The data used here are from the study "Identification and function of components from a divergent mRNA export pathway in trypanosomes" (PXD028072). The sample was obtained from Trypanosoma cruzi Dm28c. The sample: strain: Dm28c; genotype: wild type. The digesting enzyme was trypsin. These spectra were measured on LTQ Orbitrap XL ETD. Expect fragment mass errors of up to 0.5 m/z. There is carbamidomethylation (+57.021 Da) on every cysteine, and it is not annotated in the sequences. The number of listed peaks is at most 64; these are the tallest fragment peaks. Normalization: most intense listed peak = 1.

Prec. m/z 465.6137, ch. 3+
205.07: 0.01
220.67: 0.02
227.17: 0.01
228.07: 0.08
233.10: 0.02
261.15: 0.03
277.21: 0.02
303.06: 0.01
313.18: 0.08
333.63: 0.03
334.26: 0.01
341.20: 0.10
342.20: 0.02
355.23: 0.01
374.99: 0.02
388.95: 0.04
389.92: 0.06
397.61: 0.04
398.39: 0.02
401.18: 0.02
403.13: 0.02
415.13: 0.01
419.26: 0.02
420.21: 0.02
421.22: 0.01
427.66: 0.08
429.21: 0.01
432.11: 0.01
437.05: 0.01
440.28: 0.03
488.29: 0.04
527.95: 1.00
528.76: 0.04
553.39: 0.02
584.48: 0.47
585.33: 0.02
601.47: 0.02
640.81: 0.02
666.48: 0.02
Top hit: GGLIFLQLIHAGR (very high, 99%)
Modifications: none
Elemental formula: C65H107N19O15
Monoisotopic mass: 1393.8194 Da
Matched intensity: 71%
Cleavages seen: 6 of 12
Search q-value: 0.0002
From protein: Prostaglandin F2alpha synthase (TCDM_00059, V5BT91)
Protein positions: 97-109
Taxon: Trypanosoma cruzi
Neutral mass: 1393.819 Da
Peak annotations: y4 (440.28), y4++ (220.67), y6++ (333.63), y9++ (527.95), y10++ (584.48), b3 (228.07), b4 (341.20), b5 (488.29), b6 (601.47)